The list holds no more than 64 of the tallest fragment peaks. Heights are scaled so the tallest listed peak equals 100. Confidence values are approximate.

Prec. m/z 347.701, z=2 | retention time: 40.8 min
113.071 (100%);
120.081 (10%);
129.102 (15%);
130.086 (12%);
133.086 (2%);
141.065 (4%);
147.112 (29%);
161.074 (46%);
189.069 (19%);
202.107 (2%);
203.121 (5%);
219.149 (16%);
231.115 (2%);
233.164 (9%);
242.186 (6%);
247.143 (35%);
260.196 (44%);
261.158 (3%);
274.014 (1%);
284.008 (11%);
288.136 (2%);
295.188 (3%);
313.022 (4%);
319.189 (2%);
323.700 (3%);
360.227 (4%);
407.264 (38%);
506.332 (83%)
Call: GMVFLK - 99%
Share of listed intensity explained: 75%
Bonds covered: 5 of 5
Residues the ladder does not order: none
Explained peaks: 120.081 (immonium F), 129.102 (y1-H2O), 130.086 (y1-NH3), 147.112 (y1), 161.074 (a2), 189.069 (b2), 203.121 (int(MV-CO)), 219.149 (int(VF-CO)), 231.115 (int(MV)), 233.164 (int(FL-CO)), 242.186 (y2-H2O), 247.143 (int(VF)), 260.196 (y2), 261.158 (int(FL)), 288.136 (b3), 319.189 (y5(2+)), 360.227 (int(VFL)), 407.264 (y3), 506.332 (y4)

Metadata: The biological source of the sample is Homo sapiens. Proteins were subjected to digestion with trypsin. The spectra were recorded with HCD fragmentation.